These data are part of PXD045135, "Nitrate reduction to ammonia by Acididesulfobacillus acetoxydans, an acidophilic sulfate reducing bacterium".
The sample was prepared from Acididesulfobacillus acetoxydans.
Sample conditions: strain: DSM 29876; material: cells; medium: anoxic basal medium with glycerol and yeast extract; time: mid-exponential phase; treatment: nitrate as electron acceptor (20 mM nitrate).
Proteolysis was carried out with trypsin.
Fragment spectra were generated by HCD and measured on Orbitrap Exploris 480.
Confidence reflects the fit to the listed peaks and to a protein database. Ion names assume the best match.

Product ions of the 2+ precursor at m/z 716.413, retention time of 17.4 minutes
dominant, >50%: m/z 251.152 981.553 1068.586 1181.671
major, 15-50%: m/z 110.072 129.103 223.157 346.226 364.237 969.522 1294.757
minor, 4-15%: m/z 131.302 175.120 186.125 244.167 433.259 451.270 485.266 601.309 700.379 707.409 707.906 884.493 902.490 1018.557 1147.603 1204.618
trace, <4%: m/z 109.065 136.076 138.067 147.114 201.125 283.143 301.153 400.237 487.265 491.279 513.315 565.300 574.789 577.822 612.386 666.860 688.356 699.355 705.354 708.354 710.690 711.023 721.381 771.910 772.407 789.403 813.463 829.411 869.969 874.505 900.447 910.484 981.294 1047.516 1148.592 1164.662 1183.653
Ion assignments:
175.12 y1 +R
400.24 y4 +PAG
487.27 y5 +S
601.31 y6 +N
700.38 y7 +V
813.46 y8 +L
884.49 y9 +A
981.55 y10 +P
491.28 y10++
1068.59 y11 +S
1181.67 y12 +I
1294.76 y13 +L
251.15 b2 +HL
364.24 b3 +I
451.27 b4 +S
346.23 b3-H2O
433.26 b4-H2O
1183.65 b12-NH3
223.16 a2
707.41 p-H2O++
283.14 int. VNS-H2O
301.15 int. VNS
110.07 immonium H
707.91 p-H2O++ isotope
Leading candidate: HLISPALVNSPAGR [firm, 99%]
Elemental formula: C63H106N20O18
Calculated monoisotopic mass: 1430.7994 Da
Matched intensity: 74%
Backbone bonds with an ion: 11 of 13
Apparently also in the isolation window: VTKEETTIVEGSGQTAEIKK (3+), giving y1 147.11, b2 201.13, b6 688.36, b7 789.40, y8 874.51, b8 902.49, y10 1018.56, y11 1147.60